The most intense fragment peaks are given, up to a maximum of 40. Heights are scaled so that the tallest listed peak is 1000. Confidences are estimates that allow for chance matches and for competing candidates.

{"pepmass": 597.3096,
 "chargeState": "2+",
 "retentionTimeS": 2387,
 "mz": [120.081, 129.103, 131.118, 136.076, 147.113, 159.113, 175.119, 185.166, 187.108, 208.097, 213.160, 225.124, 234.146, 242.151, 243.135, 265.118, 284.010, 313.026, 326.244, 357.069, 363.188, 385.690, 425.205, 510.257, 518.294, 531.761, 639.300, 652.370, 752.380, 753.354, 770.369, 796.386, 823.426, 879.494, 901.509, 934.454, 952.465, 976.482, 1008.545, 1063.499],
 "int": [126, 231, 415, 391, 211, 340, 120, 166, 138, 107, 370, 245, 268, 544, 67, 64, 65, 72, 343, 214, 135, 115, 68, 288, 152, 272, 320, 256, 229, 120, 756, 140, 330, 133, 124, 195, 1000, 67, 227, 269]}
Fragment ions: 147.113: y1 +K, 234.146: y2 +S, 363.188: y3 +E, 510.257: y4 +F, 639.300: y5 +E, 752.380: y6 +L, 823.426: y7 +A, 952.465: y8 +E, 242.151: b2 +LQ, 129.103: y1-H2O, 934.454: y8-H2O, 1063.499: y9-NH3, 531.761: y9-H2O++, 225.124: b2-NH3, 425.205: b4-NH3, 243.135: int. LE, 120.081: immonium F
Peptide: LQEALEFESK (confident)
Modified residues: none
Monoisotopic mass: 1192.5976 Da
Error: +5.9 ppm
Source protein: Dachshund homolog 2 (DACH2, Q96NX9)
Position in protein: 529-538
Neutral mass: 1192.605 Da

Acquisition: The sample was prepared from Homo sapiens. Peptides were produced with trypsin as the protease. Which fragmentation method? HCD.